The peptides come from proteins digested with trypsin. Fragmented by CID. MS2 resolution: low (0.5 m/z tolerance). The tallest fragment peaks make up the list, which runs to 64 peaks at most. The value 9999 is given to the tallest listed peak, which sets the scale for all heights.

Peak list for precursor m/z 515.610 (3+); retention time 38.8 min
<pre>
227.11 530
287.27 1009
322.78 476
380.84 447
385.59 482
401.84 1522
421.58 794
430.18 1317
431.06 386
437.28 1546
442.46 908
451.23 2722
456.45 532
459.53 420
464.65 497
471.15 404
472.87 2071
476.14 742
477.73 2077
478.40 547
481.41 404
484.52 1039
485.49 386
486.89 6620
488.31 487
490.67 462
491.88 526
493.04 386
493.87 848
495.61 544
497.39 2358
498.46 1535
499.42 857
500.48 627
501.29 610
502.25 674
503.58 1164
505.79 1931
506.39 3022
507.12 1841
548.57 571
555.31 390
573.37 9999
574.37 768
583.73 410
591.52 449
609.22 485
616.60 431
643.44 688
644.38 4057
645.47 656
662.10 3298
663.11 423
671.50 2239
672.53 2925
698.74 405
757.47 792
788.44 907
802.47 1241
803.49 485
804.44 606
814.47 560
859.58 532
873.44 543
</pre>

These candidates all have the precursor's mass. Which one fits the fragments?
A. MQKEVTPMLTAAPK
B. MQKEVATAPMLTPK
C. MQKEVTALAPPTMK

The answer is C, MQKEVTALAPPTMK. Ion types: b and y; matched: 5 for A, 7 for B and 12 for C.

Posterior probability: 0.99
Fragment assignments: 476.14 y4, 573.37 y5, 287.27 y5^2+, 644.38 y6, 757.47 y7, 643.44 y12^2+, 788.44 b7, 451.23 b8^2+, 486.89 b9^2+, 555.31 y5-H2O, 505.79 y10-H2O^2+, 442.46 b8-H2O^2+, 477.73 b9-H2O^2+, 574.37 y5 isotope, 645.47 y6 isotope